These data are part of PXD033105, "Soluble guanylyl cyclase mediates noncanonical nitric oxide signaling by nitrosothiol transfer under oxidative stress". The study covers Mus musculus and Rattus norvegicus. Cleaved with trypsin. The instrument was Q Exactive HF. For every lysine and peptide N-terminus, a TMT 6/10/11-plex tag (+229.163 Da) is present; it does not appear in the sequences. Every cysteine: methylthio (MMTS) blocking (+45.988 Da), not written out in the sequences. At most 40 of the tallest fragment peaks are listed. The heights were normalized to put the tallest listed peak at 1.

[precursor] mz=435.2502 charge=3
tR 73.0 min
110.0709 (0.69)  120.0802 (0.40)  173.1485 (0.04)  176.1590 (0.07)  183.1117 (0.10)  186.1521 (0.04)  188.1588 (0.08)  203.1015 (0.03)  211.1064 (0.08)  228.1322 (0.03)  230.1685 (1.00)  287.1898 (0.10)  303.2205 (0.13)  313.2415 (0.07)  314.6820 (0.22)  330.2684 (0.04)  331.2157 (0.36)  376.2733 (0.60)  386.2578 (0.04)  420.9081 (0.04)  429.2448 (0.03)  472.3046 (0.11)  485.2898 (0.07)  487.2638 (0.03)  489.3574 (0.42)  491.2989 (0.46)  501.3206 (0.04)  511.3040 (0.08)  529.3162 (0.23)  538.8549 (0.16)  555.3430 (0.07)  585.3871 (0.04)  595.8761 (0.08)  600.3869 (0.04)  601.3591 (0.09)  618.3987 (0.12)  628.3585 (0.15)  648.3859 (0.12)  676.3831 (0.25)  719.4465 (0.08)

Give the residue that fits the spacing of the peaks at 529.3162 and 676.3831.
Delta = 147.0669; match: phenylalanine (F) (residue mass 147.0684).

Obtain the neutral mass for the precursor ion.
1302.729 Da, which is the difference m/z − 1.00728 multiplied by 3.

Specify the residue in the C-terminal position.
Lysine, written K.

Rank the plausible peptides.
{"TPTFHDK": "98%"}

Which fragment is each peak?
  376.2733 y1
  491.2989 y2
  628.3585 y3
  314.6820 y3²⁺
  487.2638 y6²⁺
  331.2157 b1
  529.3162 b3
  676.3831 b4
  511.3040 b3-H2O
  303.2205 a1
  501.3206 a3
  648.3859 a4
  429.2448 prec-H2O³⁺
  110.0709 imm(H)
  120.0802 imm(F)
  230.1685 cleaved tag

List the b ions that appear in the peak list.
b1, b3 and b4.

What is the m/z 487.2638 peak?
m/z 487.2638 corresponds to y6²⁺, i.e. the last 6 residues (PTFHDK), charge 2+.

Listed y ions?
y1, y2, y3 and y6.